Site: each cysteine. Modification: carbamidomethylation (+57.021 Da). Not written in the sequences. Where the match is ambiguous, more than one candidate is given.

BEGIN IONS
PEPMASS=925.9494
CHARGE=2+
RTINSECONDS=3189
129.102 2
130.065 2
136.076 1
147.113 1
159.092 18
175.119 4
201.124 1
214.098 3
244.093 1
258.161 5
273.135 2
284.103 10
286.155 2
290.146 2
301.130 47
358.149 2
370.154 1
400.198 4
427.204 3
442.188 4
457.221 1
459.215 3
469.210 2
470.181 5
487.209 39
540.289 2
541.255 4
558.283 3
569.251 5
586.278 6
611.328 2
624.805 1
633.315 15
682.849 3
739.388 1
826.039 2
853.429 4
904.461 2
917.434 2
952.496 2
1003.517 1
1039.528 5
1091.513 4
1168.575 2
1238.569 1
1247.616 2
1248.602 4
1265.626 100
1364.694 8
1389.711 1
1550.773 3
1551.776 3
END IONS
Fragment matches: [(159.092, "immonium W"), (175.119, "y_1"), (258.161, "internal-WV-CO"), (273.135, "a_2"), (284.103, "b_2-NH3"), (286.155, "internal-WV"), (290.146, "y_2"), (301.130, "b_2"), (400.198, "internal-NWV"), (427.204, "y_3"), (459.215, "a_3"), (470.181, "b_3-NH3"), (487.209, "b_3"), (540.289, "y_4"), (558.283, "a_4"), (569.251, "b_4-NH3"), (586.278, "b_4"), (611.328, "y_5"), (624.805, "y_11-NH3^2"), (633.315, "y_11^2"), (682.849, "y_12^2"), (739.388, "y_6"), (853.429, "y_7"), (917.434, "parent-NH3^2"), (952.496, "y_8"), (1039.528, "y_9"), (1168.575, "y_10"), (1247.616, "y_11-H2O"), (1248.602, "y_11-NH3"), (1265.626, "y_11"), (1364.694, "y_12"), (1550.773, "y_13"), (1551.776, "y_13 iso1")]
Ranking:
* WNWVPESVNQALHDR | confident, 99%
Modified residues: none; Monoisotopic mass: 1849.8860 Da; Cleavages seen: 13 of 14; Taxon: Photorhabdus laumondii; Residues whose order the peaks leave open: W1-N2

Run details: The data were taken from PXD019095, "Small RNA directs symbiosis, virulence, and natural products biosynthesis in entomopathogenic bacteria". Taxonomy: Photorhabdus laumondii. The protease here was trypsin. The spectra were recorded on Q Exactive.